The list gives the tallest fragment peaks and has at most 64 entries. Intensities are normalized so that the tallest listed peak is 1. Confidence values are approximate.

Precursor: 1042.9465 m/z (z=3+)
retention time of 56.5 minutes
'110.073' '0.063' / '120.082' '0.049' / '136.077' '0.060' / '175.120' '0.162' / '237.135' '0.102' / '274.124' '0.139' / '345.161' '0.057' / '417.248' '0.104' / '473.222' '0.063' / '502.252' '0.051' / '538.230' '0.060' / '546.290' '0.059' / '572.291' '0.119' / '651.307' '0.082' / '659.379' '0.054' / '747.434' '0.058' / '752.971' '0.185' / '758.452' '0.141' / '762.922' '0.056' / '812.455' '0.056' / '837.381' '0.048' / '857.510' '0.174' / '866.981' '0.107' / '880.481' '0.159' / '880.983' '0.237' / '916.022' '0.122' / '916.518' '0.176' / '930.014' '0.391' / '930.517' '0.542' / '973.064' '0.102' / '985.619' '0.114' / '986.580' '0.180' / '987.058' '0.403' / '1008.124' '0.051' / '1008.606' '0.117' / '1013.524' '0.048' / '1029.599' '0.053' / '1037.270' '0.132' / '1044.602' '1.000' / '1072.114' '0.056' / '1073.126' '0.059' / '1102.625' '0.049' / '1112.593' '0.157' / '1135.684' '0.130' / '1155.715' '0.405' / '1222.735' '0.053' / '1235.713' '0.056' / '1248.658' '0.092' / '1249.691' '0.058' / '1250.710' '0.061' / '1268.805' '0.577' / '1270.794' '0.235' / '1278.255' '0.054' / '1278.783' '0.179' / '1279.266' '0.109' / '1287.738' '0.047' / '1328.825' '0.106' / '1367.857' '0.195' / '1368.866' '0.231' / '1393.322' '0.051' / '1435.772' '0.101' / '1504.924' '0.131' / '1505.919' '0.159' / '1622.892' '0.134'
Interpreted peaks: immonium H 110.073, y1 175.120, internal VH 237.135, b3 274.124, b4 345.161, y3 417.248, b5 473.222, y4 546.290, b6 572.291, y5 659.379, internal PKWVHV 747.434, y13++ 752.971, y6 758.452, y7 857.510, b16++ 880.481, b16++ M+1 880.983, b17++ 930.014, b17++ M+1 930.517, y8 985.619, y17++ 1008.124, b10 1013.524, precursor-NH3+++ 1037.270, b11 1112.593, y19++ 1135.684, y10 1155.715, y11 1268.805, y22++ 1278.255, y12 1367.857, y12 M+1 1368.866, y13 1504.924, y13 M+1 1505.919, b15 1622.892
Assignment: AAMAQVIGDRVPKWVHVLIGKVVLELER, secure
Chemical formula: C143H240N40O36S; Calculated monoisotopic mass: 3125.7900 Da; Precursor error: +8.9 ppm; Bonds covered: 18 of 27; Protein match: N-acylethanolamine-hydrolyzing acid amidase (NAAA, Q02083); Residues: 62-89; Species: Homo sapiens; Neutral mass: 3125.818 Da; Stretches of unproven order: A1-M3, I7-D9, P12-V15, I19-G20, L26-E27

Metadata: Sample species: Homo sapiens. For digestion, trypsin was used. Dissociation method: HCD.